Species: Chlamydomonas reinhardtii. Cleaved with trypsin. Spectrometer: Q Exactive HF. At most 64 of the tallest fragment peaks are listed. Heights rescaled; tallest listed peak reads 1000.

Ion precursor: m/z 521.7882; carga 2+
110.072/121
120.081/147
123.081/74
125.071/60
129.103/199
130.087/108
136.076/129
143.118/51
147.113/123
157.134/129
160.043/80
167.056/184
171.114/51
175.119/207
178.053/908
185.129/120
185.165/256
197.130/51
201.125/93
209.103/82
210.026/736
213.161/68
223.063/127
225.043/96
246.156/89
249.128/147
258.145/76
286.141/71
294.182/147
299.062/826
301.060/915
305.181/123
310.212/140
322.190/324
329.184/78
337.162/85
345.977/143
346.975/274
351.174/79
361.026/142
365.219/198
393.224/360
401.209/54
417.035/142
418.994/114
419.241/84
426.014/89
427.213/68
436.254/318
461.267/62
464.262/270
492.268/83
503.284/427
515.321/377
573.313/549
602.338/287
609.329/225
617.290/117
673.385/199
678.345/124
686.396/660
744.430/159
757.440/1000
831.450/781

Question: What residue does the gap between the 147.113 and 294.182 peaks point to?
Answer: The spacing comes out at 147.069. That corresponds to phenylalanine (F), residue mass 147.068.

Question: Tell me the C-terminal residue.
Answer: K (lysine).

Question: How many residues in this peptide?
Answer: Residue count: 10.

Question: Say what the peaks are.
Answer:
147.113 → y1 +K
294.182 → y2 +F
365.219 → y3 +A
436.254 → y4 +A
573.313 → y5 +H
686.396 → y6 +L
757.440 → y7 +A
286.141 → b3 +N(deam)GL
678.345 → b7
129.103 → y1-H2O
130.087 → y1-NH3
258.145 → a3
322.190 → ALH internal
393.224 → ALHA internal
427.213 → HAAF internal
110.072 → Imm-H
120.081 → Imm-F

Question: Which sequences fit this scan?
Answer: N(deam)GLALHAAFK (0.95)